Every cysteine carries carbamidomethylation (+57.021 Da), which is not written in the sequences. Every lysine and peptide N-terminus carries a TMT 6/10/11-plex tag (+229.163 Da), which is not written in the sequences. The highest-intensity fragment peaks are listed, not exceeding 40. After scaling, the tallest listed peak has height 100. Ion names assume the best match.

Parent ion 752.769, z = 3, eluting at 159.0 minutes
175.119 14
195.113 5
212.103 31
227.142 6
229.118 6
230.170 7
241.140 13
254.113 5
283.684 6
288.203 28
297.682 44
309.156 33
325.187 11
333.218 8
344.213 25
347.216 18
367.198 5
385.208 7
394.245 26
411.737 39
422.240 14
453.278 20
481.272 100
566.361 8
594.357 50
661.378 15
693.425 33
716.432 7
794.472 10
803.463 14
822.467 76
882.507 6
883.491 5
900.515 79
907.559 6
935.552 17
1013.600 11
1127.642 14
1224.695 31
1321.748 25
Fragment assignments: y1 (175.12) | int. PP (195.11) | int. PN (212.10) | int. VE (229.12) | intact tag (230.17) | b2²⁺ (241.14) | y2 (288.20) | b3²⁺ (297.68) | int. PPN (309.16) | int. PNL (325.19) | b1 (344.21) | b4²⁺ (347.22) | int. LPSS (385.21) | b5²⁺ (411.74) | int. IPPN (422.24) | a2 (453.28) | b2 (481.27) | a3 (566.36) | b3 (594.36) | y12²⁺ (661.38) | b4 (693.43) | y6 (716.43) | a5 (794.47) | y7 (803.46) | b5 (822.47) | y8-H2O (882.51) | y8-NH3 (883.49) | y8 (900.52) | a6 (907.56) | b6 (935.55) | y9 (1013.60) | y10 (1127.64) | y11 (1224.70) | y12 (1321.75)
Peptide candidates:
1. NHLVEIPPNLPSSLVELR	near certain, 99%
Theoretical neutral mass: 2255.2841 Da | Bonds covered: 14 of 17

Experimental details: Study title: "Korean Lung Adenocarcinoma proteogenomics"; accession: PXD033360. The sample comes from Homo sapiens. Recorded for this sample: material: lung tissue; clinical group: never-smoker lung adenocarcinoma without EGFR or ALK alteration; extract: tryptic peptides, high-pH reversed-phase fraction, global proteome; fraction: 2. Enzymatic digestion was performed using trypsin. Recorded with HCD fragmentation (instrument: Q Exactive).